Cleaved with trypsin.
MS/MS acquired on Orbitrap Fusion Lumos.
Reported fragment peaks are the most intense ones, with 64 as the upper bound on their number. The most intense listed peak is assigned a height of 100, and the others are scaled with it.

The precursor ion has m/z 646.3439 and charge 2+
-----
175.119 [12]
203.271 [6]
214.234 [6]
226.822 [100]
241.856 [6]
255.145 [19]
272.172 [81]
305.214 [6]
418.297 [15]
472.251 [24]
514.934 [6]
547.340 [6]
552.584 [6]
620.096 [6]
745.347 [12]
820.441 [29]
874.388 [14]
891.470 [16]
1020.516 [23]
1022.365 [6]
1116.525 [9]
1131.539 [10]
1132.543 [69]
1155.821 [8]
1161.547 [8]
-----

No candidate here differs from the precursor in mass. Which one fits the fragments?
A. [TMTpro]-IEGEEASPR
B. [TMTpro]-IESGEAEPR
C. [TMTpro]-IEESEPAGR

[TMTpro]-IESGEAEPR, option B.

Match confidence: 99%
Fragment assignments:
- y1, 175.119
- y2-NH3, 255.145
- y2, 272.172
- cleaved tag, 305.214
- b1, 418.297
- y4, 472.251
- b2, 547.340
- y7, 745.347
- b5, 820.441
- y8, 874.388
- b6, 891.470
- b7, 1020.516